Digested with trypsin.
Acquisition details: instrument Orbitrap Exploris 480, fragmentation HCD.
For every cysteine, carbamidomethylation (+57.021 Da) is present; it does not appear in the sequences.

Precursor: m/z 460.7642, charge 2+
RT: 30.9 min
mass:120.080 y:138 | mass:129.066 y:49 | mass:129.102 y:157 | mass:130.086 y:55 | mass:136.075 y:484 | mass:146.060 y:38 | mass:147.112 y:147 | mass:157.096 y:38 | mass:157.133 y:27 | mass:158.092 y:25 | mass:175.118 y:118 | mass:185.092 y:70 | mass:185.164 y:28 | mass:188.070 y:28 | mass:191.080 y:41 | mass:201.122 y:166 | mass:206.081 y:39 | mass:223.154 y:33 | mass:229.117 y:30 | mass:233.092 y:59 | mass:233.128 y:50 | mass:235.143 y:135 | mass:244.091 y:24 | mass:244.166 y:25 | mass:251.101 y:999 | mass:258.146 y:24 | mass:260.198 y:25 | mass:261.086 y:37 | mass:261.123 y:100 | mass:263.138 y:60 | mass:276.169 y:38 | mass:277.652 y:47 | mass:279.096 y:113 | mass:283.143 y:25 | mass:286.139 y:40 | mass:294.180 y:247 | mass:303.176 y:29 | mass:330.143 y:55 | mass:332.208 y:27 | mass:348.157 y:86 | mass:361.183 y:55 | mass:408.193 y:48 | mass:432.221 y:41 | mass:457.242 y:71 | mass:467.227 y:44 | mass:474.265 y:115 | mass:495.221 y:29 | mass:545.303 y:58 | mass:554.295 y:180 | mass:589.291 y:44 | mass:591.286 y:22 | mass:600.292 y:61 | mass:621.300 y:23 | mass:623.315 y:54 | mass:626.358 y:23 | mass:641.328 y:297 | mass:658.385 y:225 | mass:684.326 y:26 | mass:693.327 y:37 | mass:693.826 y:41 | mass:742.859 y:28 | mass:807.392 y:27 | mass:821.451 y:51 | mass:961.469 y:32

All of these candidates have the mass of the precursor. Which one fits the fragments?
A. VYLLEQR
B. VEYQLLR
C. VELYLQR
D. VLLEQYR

Final answer: A, VYLLEQR. Matched b and y fragment ions: 7 for A, 3 for B, 4 for C and 2 for D.

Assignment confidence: near certain
Peak assignments:
| m/z | ion |
|---|---|
| 136.075 | imm Y |
| 658.385 | y5 |
| 235.143 | a2 |
| 175.118 | y1 |
| 263.138 | b2 |
| 545.303 | y4 |
| 821.451 | y6 |
| 432.221 | y3 |
| 303.176 | y2 |
| 158.092 | y1-17 |